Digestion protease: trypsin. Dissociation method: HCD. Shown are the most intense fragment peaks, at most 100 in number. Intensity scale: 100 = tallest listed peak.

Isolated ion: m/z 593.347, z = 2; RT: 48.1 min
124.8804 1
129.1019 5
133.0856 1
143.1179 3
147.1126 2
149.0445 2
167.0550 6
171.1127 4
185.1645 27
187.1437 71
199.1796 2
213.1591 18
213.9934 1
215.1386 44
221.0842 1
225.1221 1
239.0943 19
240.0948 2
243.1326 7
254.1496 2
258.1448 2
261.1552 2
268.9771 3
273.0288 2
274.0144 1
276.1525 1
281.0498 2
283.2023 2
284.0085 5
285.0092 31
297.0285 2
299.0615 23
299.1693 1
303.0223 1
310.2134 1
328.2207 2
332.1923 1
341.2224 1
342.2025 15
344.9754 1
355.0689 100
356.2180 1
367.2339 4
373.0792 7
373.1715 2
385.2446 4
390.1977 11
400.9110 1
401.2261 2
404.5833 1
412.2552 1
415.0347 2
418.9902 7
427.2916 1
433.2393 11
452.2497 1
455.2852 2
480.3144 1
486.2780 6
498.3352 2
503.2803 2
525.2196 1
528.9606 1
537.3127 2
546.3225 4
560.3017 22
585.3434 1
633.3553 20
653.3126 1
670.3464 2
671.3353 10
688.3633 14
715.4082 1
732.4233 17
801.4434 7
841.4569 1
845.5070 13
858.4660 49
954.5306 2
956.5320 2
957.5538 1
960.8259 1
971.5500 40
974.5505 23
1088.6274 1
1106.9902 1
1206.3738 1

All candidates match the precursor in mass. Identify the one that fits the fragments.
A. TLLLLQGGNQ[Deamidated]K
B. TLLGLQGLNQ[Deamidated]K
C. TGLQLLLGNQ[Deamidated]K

Candidate B. Matched fragment ions of the b and y series: 8 for A, 14 for B and 4 for C.

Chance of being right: 0.95
Annotated peaks: 129.1019 y1-H2O; 143.1179 int(LG-CO); 147.1126 y1; 171.1127 int(LG); 187.1437 a2; 215.1386 b2; 258.1448 y2-H2O; 276.1525 y2; 299.1693 int(GLQ); 310.2134 b3-H2O; 328.2207 b3; 367.2339 b4-H2O; 373.1715 y3-NH3; 385.2446 b4; 390.1977 y3; 401.2261 y7++; 412.2552 int(LGLQ); 480.3144 b5-H2O; 486.2780 y9++; 503.2803 y4; 560.3017 y5; 671.3353 y6-NH3; 688.3633 y6; 801.4434 y7; 858.4660 y8; 954.5306 y9-NH3; 971.5500 y9